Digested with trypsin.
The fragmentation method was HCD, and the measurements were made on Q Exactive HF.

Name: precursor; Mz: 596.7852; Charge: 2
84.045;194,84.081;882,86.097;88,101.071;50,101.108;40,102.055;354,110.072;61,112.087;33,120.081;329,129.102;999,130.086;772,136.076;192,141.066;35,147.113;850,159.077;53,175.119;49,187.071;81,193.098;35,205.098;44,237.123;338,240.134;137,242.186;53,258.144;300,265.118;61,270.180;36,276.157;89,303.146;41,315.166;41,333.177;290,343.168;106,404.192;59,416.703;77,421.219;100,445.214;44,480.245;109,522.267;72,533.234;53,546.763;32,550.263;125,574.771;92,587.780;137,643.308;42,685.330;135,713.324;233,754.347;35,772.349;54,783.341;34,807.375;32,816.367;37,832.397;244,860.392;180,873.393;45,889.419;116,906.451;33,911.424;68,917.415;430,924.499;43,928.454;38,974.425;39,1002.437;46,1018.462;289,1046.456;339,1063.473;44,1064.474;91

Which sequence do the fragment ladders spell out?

Given a precursor m/z of 596.7852 and a charge of 2+, the neutral mass equals 1191.556 Da.

y fragments, read from the C-terminus, starting with one water and one proton (19.018):
y1 147.113: +128.095 = K
y2 276.157: +129.044 = E
y3 333.177: +57.020 = G
y4 480.245: +147.068 = F
y5 643.308: +163.063 = Y
y6 772.349: +129.041 = E
y7 928.454: +156.105 = R
Mass difference, last y ion to MH+: 264.11 = perhaps T + Y (order unknown)

Start at 1.007 (a proton) and follow the b series from the N-terminus:
b2 265.118: +264.111 = perhaps T + Y (order unknown)
b3 421.219: +156.101 = R
b4 550.263: +129.044 = E
b5 713.324: +163.061 = Y
b6 860.392: +147.068 = F
b7 917.415: +57.023 = G
b8 1046.456: +129.041 = E
What remains between the final b ion and the whole peptide (MH+, less water)? 128.10 = K

That gives <264.111>REYFGEK; these steps do not settle the rest.

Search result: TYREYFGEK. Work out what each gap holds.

TY accounts for the 264.111 gap (calc. 264.111).
Whole peptide: calculated 1191.556 Da, measured 1191.556.

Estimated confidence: firm, 99%
Peak assignments: 84.045 (immonium E-18) | 84.081 (immonium K-17) | 101.108 (immonium K) | 102.055 (immonium E) | 112.087 (immonium R-17) | 120.081 (immonium F) | 129.102 (y1-18) | 130.086 (y1-17) | 136.076 (immonium Y) | 147.113 (y1) | 159.077 (internal-GE-28) | 187.071 (internal-GE) | 205.098 (internal-FG) | 237.123 (a2) | 258.144 (y2-18) | 265.118 (b2) | 276.157 (y2) | 315.166 (y3-18) | 333.177 (y3) | 404.192 (b3-17) | 421.219 (b3) | 480.245 (y4) | 522.267 (a4) | 533.234 (b4-17) | 550.263 (b4) | 587.780 (parent-18^2) | 643.308 (y5) | 685.330 (a5) | 713.324 (b5) | 754.347 (y6-18) | 772.349 (y6) | 832.397 (a6) | 860.392 (b6) | 889.419 (a7) | 911.424 (y7-17) | 917.415 (b7) | 928.454 (y7) | 1018.462 (a8) | 1046.456 (b8)